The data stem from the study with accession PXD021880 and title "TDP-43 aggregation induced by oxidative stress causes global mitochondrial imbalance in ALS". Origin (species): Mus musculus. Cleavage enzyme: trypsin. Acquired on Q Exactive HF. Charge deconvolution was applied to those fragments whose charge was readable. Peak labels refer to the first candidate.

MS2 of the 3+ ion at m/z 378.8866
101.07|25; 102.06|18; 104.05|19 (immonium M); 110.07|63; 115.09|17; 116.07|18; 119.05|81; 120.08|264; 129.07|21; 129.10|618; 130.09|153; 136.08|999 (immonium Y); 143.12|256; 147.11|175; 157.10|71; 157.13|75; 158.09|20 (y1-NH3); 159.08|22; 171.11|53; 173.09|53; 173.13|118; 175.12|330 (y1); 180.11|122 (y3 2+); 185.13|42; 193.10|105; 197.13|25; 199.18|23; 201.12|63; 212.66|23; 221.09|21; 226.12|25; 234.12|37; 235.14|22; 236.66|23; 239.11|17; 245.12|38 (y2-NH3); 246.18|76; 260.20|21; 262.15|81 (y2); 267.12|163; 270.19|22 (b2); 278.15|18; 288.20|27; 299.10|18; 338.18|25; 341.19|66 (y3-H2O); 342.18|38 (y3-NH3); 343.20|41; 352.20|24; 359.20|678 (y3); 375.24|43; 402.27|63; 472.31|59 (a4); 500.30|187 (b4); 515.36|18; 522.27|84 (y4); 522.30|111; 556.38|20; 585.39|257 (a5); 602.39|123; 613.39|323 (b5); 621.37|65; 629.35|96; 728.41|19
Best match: IRVMLYPSR - 99%
Modified residues: none
Molecular formula: C51H87N15O12S
Calculated mass: 1133.6379 Da
Mass error: +0.0 ppm
Bonds covered: 6 of 8
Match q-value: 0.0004
Protein: Large ribosomal subunit protein eL33 (Rpl35a, O55142)
Location: 101-109
Observed mass: 1133.638 Da
Residues whose order the peaks leave open: I1-R2, V3-M4